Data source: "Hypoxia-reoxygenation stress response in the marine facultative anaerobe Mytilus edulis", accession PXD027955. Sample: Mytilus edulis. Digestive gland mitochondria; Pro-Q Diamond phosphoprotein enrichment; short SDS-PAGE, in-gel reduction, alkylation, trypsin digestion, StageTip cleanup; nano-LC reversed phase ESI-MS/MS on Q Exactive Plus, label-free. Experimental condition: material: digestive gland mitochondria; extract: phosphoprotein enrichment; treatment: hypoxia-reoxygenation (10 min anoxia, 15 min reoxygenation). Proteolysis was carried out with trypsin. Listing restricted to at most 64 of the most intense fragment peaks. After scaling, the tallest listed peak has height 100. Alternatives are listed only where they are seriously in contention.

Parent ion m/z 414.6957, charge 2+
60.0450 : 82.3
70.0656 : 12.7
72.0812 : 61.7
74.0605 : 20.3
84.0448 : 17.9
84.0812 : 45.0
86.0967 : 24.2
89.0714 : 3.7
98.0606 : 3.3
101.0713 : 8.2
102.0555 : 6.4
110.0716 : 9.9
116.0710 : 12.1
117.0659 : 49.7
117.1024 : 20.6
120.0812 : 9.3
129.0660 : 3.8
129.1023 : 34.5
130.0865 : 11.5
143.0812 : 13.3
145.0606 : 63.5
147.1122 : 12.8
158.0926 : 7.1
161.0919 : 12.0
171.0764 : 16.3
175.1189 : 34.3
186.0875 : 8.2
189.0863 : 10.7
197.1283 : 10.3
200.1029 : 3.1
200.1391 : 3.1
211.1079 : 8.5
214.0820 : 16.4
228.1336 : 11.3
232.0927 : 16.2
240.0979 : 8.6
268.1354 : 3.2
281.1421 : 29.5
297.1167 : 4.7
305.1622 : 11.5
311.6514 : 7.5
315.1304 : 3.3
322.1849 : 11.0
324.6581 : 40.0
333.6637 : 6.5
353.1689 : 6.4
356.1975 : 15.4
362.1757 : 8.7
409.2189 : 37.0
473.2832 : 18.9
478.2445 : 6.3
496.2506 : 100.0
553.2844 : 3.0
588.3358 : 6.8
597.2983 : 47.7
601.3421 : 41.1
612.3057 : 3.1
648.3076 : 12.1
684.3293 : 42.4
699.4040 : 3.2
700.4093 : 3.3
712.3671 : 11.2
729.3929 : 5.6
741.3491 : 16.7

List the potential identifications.
SGSTSSFR
Confidence in the match: firm, 99%

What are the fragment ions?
[(60.0450, "a1"), (74.0605, "imm T"), (117.0659, "a2"), (120.0812, "imm F"), (145.0606, "b2"), (158.0926, "y1-NH3"), (161.0919, "int(ST-CO)"), (171.0764, "int(ST-H2O)"), (175.1189, "y1"), (189.0863, "int(ST)"), (214.0820, "b3-H2O"), (232.0927, "b3"), (305.1622, "y2-NH3"), (315.1304, "b4-H2O"), (322.1849, "y2"), (333.6637, "y6-H2O++"), (362.1757, "y7-H2O++"), (409.2189, "y3"), (478.2445, "y4-H2O"), (496.2506, "y4"), (597.2983, "y5"), (684.3293, "y6"), (741.3491, "y7")]

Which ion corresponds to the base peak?
The peak at m/z 496.2506 belongs to y4, i.e. the last 4 residues (SSFR), charge 1+.

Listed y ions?
y1, y2, y3, y4, y5, y6 and y7.